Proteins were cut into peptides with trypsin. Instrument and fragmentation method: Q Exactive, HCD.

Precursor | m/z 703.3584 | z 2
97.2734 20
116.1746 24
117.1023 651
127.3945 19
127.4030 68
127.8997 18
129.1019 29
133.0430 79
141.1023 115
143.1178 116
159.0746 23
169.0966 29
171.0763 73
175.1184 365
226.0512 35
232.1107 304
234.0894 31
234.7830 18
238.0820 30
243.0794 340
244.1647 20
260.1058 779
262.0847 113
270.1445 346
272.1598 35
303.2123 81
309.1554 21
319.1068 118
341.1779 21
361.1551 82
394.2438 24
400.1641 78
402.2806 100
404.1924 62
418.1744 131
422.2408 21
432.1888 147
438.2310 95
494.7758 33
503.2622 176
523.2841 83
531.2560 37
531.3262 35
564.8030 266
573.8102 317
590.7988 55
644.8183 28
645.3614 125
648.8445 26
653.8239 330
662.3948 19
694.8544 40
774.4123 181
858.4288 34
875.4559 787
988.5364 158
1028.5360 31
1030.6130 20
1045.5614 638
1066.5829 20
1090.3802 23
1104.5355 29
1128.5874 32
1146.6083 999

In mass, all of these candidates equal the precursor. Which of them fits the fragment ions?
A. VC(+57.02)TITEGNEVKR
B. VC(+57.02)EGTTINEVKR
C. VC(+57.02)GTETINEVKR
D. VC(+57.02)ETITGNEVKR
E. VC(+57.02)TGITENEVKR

Candidate E, VC(+57.02)TGITENEVKR. Matched b and y ions per candidate: 12 for A, 9 for B, 12 for C, 9 for D and 19 for E.

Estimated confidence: confident, 99%
Ion assignments:
133.04  imm C(cam)
159.07  int. TG
175.12  y1
232.11  a2
234.09  int. C(+57.02)T-CO
260.11  b2
262.08  int. C(+57.02)T
272.16  int. TGI
303.21  y2
319.11  int. C(+57.02)TG
361.16  b3
400.16  b4-H2O
402.28  y3
418.17  b4
432.19  int. C(+57.02)TGI
438.23  y7^2+
494.78  y8^2+
503.26  a5
523.28  y9^2+
531.26  b5
531.33  y4
564.80  y10-H2O^2+
573.81  y10^2+
644.82  y11-H2O^2+
645.36  y5
653.82  y11^2+
774.41  y6
858.43  y7-NH3
875.46  y7
988.54  y8
1028.54  y9-NH3
1045.56  y9
1128.59  y10-H2O
1146.61  y10